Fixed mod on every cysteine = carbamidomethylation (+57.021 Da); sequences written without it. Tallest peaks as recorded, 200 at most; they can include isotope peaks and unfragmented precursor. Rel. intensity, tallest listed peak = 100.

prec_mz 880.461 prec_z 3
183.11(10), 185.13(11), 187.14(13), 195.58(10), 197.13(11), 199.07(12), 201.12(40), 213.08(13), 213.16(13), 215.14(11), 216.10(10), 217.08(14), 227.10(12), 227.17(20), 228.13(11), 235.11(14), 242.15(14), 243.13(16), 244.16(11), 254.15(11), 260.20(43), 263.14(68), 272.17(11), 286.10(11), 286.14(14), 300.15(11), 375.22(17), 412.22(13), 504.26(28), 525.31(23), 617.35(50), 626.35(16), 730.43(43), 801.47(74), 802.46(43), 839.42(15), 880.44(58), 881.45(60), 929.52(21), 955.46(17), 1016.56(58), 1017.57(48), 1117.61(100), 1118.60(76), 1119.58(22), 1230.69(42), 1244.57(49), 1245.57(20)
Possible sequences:
  GPTGVITTTMTDSFLTSQALLEDLK	90%
PTMs: none
Calculated mass: 2638.3411 Da
Explained intensity: 62%
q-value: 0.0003
Source protein: NADPH:adrenodoxin oxidoreductase, mitochondrial (Fdxr, Q61578)
Organism: Mus musculus
Precursor neutral mass: 2638.361 Da
Marked peaks: y2 = 260.20 | y3 = 375.22 | y4 = 504.26 | y5 = 617.35 | y6 = 730.43 | y7 = 801.47 | y8 = 929.52 | y9 = 1016.56 | y10 = 1117.61 | y11 = 1230.69 | b5 = 412.22 | b6 = 525.31 | b7 = 626.35 | b13-H2O = 1244.57 | a3 = 228.13 | int(AL) = 185.13 | int(IT-CO) = 187.14 | int(IT-H2O) = 197.13 | int(TD-H2O) = 199.07 | int(VI) = 213.16 | int(IT) = 215.14 | int(SQ) = 216.10 | int(TD) = 217.08 | int(LL) = 227.17 | int(SF) = 235.11 | int(LE) = 243.13 | y10 M+1 = 1118.60 | b13-H2O M+1 = 1245.57

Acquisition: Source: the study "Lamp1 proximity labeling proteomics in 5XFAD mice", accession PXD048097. Organism: Mus musculus. Conditions of this sample: treatment: proximity labeling with Lamp1 bait. Protease for the digest: trypsin. Fragmentation was carried out by HCD, with Q Exactive as the instrument.